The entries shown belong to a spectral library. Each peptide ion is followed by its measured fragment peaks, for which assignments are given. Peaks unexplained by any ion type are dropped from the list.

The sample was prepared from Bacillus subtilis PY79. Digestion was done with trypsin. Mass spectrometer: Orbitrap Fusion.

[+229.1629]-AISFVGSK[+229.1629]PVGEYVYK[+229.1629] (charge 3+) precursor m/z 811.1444
- 230.171 [100] "whole tag"
- 273.213 [13] "a1"
- 301.208 [38] "b1"
- 376.277 [26] "y1"
- 386.298 [7] "a2"
- 414.293 [24] "b2"
- 501.325 [25] "b3"
- 539.341 [31] "y2"
- 620.399 [8] "y3-H2O"
- 630.383 [7] "b4-H2O"
- 638.410 [14] "y3"
- 648.394 [26] "b4"
- 747.463 [20] "b5"
- 801.474 [20] "y4"
- 804.483 [12] "b6"
- 891.518 [13] "b7"
- 930.517 [7] "y5"
- 987.537 [27] "y6"
- 1183.658 [43] "y8"
- 1220.784 [27] "a8"
- 1248.774 [35] "b8"
- 1630.961 [29] "b12"
- 1684.963 [16] "y11"
- 1766.027 [13] "y12-H2O"
- 1794.023 [19] "b13"
- 2018.137 [14] "y14"
- 2431.433 [77] "prec"
Probability: 0.99

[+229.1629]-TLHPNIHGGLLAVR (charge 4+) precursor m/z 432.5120
- 110.071 [100] "imm(H)"
- 158.093 [7] "y1-NH3"
- 175.119 [31] "y1"
- 184.108 [7] "PN-CO internal"
- 212.103 [31] "PN internal"
- 230.171 [28] "whole tag"
- 257.161 [9] "y2-NH3"
- 303.224 [9] "a1"
- 325.188 [9] "PNI internal"
- 328.198 [6] "y3-NH3"
- 331.219 [44] "b1"
- 345.225 [43] "y3"
- 416.308 [19] "a2"
- 426.293 [7] "b2-H2O"
- 444.303 [72] "b2"
- 458.310 [42] "y4"
- 462.247 [7] "LHPN internal"
- 553.368 [26] "a3"
- 571.394 [8] "y5"
- 576.290 [5] "PNIHGG internal"
- 581.363 [75] "b3"
- 628.416 [13] "y6"
- 685.438 [49] "y7"
- 764.466 [23] "a5"
- 792.460 [92] "b5"
- 822.497 [41] "y8"
- 877.548 [41] "a6"
- 905.544 [37] "b6"
- 1014.608 [33] "a7"
- 1042.603 [32] "b7"
- 1099.624 [24] "b8"
- 1156.646 [26] "b9"
Probability: 0.99

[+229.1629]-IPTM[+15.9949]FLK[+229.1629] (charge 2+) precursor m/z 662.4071
- 230.171 [97] "whole tag"
- 315.260 [55] "a1"
- 343.255 [45] "b1"
- 376.277 [25] "y1"
- 489.362 [14] "y2"
- 636.430 [15] "y3"
- 719.467 [16] "y4-CH4SO"
- 771.463 [3] "b5-CH4SO"
- 820.515 [10] "y5-CH4SO"
- 917.568 [100] "y6-CH4SO"
- 981.566 [7] "y6"
Probability: 0.99